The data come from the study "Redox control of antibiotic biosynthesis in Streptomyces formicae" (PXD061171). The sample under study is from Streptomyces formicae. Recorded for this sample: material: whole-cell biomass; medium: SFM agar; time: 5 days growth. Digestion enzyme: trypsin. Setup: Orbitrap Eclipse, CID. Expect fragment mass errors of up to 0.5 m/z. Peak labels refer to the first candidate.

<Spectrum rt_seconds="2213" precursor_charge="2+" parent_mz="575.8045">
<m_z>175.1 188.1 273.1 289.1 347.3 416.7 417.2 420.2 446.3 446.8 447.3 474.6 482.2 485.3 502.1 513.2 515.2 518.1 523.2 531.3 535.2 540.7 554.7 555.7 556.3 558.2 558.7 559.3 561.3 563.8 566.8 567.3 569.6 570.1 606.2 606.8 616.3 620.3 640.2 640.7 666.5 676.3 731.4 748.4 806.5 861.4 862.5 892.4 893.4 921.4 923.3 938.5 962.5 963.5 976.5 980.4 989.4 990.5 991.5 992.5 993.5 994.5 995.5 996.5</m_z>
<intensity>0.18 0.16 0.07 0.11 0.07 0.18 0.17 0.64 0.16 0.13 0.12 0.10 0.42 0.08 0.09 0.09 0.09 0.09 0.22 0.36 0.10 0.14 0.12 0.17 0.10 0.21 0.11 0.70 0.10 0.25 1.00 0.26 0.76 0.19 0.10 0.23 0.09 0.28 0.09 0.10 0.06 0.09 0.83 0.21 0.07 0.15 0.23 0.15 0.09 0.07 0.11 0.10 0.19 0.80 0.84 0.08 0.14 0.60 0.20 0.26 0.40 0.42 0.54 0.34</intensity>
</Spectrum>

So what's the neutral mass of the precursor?
1149.594 Da = 2 × (m/z − 1.00728).

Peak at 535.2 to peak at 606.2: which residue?
Subtraction gives 71.0, which matches the residue mass of alanine (A) (71.0).

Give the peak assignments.
175.1  y1
273.1  y5(2+)
420.2  b1
535.2  b2
566.8  p-H2O(2+)
606.2  b3
616.3  y6
731.4  y7
806.5  b5
976.5  b7

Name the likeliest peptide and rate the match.
(tmtpro)-DDAAEAVR
Confidence in the match: 0.95

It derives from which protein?
UTP--glucose-1-phosphate uridylyltransferase (KY5_0696c, A0A291Q2M0), residues 87 to 94.